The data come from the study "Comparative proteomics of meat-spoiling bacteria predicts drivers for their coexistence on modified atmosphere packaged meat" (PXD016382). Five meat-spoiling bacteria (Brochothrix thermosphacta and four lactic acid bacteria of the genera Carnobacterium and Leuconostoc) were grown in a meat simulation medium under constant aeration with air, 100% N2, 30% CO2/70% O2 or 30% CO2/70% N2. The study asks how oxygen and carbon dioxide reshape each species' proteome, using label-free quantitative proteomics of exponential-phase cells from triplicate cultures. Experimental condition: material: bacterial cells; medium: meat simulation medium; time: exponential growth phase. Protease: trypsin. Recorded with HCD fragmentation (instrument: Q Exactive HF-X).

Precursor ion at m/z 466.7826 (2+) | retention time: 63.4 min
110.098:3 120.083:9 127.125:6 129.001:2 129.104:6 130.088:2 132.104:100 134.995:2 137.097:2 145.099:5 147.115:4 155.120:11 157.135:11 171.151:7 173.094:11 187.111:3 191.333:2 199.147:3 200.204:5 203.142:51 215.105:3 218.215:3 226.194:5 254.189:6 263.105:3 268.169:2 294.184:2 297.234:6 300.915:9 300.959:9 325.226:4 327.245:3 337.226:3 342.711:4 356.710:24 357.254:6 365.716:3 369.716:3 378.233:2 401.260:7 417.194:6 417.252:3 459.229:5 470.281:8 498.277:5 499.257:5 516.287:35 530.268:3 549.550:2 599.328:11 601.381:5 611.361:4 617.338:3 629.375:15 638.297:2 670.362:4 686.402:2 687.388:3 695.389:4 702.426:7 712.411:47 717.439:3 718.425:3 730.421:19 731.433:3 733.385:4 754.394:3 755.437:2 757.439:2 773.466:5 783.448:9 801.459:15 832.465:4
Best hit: (+26)-KVFDLTAL, medium
Measured neutral mass: 931.551 Da
Marked peaks: y1 at 132.104, y2 at 203.142, b6-H2O at 712.411, b4 at 516.287, b6-H2O^2 at 356.710, b6 at 730.421, b5 at 629.375, b7 at 801.459, b1 at 155.120, TA internal at 173.094, b7-H2O at 783.448, immonium F at 120.083, b3 at 401.260, a6 at 702.426, a1 at 127.125, b2 at 254.189, b4-NH3 at 499.257, TA-CO internal at 145.099, a7 at 773.466, a5 at 601.381, b4-H2O at 498.277, a2 at 226.194, b5-H2O at 611.361, b6^2 at 365.716, FD internal at 263.105